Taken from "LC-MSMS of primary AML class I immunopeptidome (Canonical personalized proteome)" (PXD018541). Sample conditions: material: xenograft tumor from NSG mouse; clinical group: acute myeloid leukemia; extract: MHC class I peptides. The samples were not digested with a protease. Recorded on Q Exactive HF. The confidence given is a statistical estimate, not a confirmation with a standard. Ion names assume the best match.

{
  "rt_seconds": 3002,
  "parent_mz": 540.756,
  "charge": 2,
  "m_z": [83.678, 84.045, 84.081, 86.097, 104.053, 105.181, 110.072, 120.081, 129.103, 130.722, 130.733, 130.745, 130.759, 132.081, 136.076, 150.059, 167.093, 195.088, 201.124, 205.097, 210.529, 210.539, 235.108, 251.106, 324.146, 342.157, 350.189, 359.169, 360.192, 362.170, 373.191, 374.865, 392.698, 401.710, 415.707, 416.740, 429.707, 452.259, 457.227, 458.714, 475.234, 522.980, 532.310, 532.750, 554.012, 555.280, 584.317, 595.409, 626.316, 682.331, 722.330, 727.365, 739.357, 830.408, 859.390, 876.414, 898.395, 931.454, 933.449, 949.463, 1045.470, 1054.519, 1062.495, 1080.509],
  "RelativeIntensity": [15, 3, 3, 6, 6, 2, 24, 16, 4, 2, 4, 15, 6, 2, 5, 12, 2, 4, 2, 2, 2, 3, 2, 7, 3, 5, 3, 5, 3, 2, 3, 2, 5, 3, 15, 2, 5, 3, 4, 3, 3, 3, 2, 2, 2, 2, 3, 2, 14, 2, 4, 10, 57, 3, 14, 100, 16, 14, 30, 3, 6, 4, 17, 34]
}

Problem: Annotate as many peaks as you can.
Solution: y1 = 150.059; y2 = 251.106; y5 = 682.331; y6 = 739.357; y7 = 876.414; b2 = 205.097; b3 = 342.157; b5 = 555.280; b7 = 830.408; b7^2+ = 415.707; b8 = 931.454; y6-NH3 = 722.330; y7-NH3 = 859.390; y7-H2O^2+ = 429.707; y8-NH3^2+ = 458.714; b3-H2O = 324.146; b8-H2O^2+ = 457.227; precursor = 1080.509; int GH-CO = 167.093; int GH = 195.088; imm Q-NH3 = 84.045; imm M = 104.053; imm H = 110.072; imm F = 120.081

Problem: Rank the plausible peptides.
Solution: FGHGRFQTM (prob. 99%)